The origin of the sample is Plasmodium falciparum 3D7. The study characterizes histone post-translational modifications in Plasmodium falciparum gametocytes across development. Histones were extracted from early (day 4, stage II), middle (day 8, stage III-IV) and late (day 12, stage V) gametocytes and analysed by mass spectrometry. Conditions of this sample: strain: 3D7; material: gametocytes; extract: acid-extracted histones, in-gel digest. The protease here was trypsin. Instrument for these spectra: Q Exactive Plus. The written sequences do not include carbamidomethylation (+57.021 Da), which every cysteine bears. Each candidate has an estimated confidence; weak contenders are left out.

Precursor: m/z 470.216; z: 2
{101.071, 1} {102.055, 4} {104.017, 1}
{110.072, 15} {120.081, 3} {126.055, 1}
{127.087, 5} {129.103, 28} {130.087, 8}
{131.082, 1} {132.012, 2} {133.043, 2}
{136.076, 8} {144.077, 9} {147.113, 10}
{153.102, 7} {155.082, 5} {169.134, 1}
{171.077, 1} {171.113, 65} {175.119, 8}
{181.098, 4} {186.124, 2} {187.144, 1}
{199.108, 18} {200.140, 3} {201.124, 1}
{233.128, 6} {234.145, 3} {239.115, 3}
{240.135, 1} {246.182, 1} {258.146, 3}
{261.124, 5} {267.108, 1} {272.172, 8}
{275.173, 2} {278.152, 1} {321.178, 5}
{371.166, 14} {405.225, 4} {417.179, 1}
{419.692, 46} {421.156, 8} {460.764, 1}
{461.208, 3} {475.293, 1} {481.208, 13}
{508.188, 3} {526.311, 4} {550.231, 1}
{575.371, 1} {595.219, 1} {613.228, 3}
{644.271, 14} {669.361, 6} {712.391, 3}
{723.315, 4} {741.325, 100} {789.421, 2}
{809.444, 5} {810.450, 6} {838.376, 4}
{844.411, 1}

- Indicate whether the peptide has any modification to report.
  No reportable modification.

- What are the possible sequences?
  TPPYCSSK [99%]

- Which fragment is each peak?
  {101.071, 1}[n/a] {102.055, 4}[n/a] {104.017, 1}[n/a]
{110.072, 15}[n/a] {120.081, 3}[n/a] {126.055, 1}[n/a]
{127.087, 5}[n/a] {129.103, 28}[y1-H2O] {130.087, 8}[y1-NH3]
{131.082, 1}[n/a] {132.012, 2}[n/a] {133.043, 2}[immonium C(cam)]
{136.076, 8}[immonium Y] {144.077, 9}[n/a] {147.113, 10}[y1]
{153.102, 7}[n/a] {155.082, 5}[n/a] {169.134, 1}[n/a]
{171.077, 1}[n/a] {171.113, 65}[a2] {175.119, 8}[n/a]
{181.098, 4}[b2-H2O] {186.124, 2}[n/a] {187.144, 1}[n/a]
{199.108, 18}[b2] {200.140, 3}[n/a] {201.124, 1}[n/a]
{233.128, 6}[internal-PY-CO] {234.145, 3}[y2] {239.115, 3}[n/a]
{240.135, 1}[n/a] {246.182, 1}[n/a] {258.146, 3}[n/a]
{261.124, 5}[internal-PY] {267.108, 1}[n/a] {272.172, 8}[n/a]
{275.173, 2}[n/a] {278.152, 1}[b3-H2O] {321.178, 5}[y3]
{371.166, 14}[y6^2] {405.225, 4}[n/a] {417.179, 1}[n/a]
{419.692, 46}[y7^2] {421.156, 8}[internal-PYC] {460.764, 1}[n/a]
{461.208, 3}[precursor-H2O^2] {475.293, 1}[n/a] {481.208, 13}[y4]
{508.188, 3}[internal-PYCS] {526.311, 4}[n/a] {550.231, 1}[n/a]
{575.371, 1}[n/a] {595.219, 1}[internal-PYCSS] {613.228, 3}[n/a]
{644.271, 14}[y5] {669.361, 6}[n/a] {712.391, 3}[n/a]
{723.315, 4}[y6-H2O] {741.325, 100}[y6] {789.421, 2}[n/a]
{809.444, 5}[n/a] {810.450, 6}[n/a] {838.376, 4}[y7]
{844.411, 1}[n/a]

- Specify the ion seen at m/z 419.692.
  m/z 419.692 corresponds to y7^2, i.e. the last 7 residues (PPYCSSK), charge 2+.